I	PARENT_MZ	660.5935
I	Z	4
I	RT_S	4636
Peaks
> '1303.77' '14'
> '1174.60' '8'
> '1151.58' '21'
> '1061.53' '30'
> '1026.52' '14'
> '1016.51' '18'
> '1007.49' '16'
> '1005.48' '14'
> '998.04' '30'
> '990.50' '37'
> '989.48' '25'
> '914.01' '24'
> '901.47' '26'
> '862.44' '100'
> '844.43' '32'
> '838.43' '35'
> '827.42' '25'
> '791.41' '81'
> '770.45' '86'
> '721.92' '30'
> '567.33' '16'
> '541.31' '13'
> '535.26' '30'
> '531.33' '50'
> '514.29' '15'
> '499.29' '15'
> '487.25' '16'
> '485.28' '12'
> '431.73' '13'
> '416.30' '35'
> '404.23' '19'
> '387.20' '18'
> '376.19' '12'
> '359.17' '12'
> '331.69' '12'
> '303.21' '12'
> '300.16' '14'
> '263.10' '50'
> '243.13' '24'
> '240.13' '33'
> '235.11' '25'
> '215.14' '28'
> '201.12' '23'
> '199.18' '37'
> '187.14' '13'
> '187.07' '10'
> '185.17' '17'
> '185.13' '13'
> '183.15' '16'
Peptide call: FDLEKYNQLKDAIAQAEMDLKR (confidence 99%)
Formula: C116H187N31O37S | Theoretical neutral mass: 2638.3425 Da | Share of listed intensity explained: 47% | Backbone bonds with an ion: 10 of 21 | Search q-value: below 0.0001 | Protein match: Calcium uniporter protein, mitochondrial (Mcu, Q3UMR5) | Precursor neutral mass: 2638.345 Da | Stretches of unproven order: F1-D2, E4-L9, K10-I13, M18-D19, K21-R22
Annotated peaks:
- 862.44: y7
- 791.41: y6
- 263.10: b2
- 990.50: y8
- 416.30: y3
- 844.43: y7-H2O
- 1061.53: y9
- 215.14: int LE-CO
- 235.11: a2
- 243.13: int LE
- 1151.58: b9
- 387.20: y6-H2O^2
- 487.25: y8-NH3^2
- 514.29: y4-NH3
- 300.16: int DAI
- 431.73: y7^2
- 185.13: int AI
- 331.69: y5^2
- 376.19: b3
- 303.21: y2
- 187.07: int DA

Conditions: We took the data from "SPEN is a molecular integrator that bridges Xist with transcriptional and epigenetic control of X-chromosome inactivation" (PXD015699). Sample: Mus musculus. Experimental condition: material: nuclear extract; extract: GFP-trap immunoprecipitate. Enzyme used for proteolysis: trypsin. Fragmentation was carried out by HCD, with Q Exactive HF-X as the instrument.